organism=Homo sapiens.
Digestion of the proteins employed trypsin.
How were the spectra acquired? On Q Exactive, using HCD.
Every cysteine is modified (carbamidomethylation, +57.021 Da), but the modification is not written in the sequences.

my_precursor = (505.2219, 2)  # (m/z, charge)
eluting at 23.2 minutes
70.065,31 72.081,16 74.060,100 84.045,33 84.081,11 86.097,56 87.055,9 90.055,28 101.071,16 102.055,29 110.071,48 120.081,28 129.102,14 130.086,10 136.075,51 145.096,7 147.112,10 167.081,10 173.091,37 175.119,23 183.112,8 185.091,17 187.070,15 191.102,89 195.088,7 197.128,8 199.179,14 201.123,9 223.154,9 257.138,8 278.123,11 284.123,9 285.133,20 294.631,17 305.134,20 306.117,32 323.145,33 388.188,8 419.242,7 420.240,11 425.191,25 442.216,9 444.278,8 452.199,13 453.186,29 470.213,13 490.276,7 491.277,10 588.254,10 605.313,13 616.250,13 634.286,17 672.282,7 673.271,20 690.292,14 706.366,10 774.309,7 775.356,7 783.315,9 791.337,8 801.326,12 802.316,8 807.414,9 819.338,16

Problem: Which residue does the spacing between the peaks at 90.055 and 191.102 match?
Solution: Difference 101.047, in line with threonine (T) (residue mass 101.048).

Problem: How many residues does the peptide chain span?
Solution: It contains 9 residues.

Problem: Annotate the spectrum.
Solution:
  90.055 y1+
  191.102 y2+
  323.145 b3+
  470.213 b4+
  690.292 b6+
  819.338 b7+
  173.091 y2-H2O+
  305.134 b3-H2O+
  306.117 b3-NH3+
  452.199 b4-H2O+
  453.186 b4-NH3+
  616.250 b5-NH3+
  672.282 b6-H2O+
  673.271 b6-NH3+
  801.326 b7-H2O+
  802.316 b7-NH3+
  101.071 a1+
  442.216 a4+
  187.070 internal-GE
  195.088 internal-GH
  257.138 internal-HF-CO
  285.133 internal-HF
  74.060 imm T
  84.045 imm E-H2O
  102.055 imm E
  110.071 imm H
  120.081 imm F
  136.075 imm Y

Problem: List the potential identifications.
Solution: QGHFYGETA (99%)

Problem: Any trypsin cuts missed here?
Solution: There are none.

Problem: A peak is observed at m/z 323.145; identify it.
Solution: m/z 323.145, ion b3+, the first 3 residues (QGH), charge 1+.

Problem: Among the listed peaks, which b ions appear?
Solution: b3, b4, b6 and b7.